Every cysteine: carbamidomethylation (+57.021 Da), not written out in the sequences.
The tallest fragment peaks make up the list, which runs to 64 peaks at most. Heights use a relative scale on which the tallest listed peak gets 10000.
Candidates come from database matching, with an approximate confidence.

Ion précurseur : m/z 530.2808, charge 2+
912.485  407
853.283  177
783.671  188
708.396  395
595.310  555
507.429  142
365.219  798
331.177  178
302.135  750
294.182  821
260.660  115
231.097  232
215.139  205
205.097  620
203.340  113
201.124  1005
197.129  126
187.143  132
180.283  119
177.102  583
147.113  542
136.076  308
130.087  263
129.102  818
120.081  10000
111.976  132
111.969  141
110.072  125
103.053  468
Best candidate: FGFLTEAFK
Reliability: 0.99
Other contenders: nothing close
Precursor error: +3.2 ppm
Share of listed intensity explained: 84%
Backbone bonds with an ion: 7 of 8
Measured neutral mass: 1058.547 Da
Order not shown by the fragments: T5-E6
Fragment assignments: 120.081 -> imm F, 129.102 -> y1-H2O, 130.087 -> y1-NH3, 147.113 -> y1, 177.102 -> a2, 187.143 -> internal-LT-CO, 197.129 -> internal-LT-H2O, 205.097 -> b2, 215.139 -> internal-LT, 231.097 -> internal-TE, 294.182 -> y2, 302.135 -> internal-TEA, 365.219 -> y3, 595.310 -> y5, 708.396 -> y6, 912.485 -> y8

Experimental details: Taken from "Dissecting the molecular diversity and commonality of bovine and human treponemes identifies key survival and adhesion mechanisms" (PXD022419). Experimental condition: organism: Treponema pedis; material: cell pellet. Digestion was done with trypsin. Recorded on Q Exactive.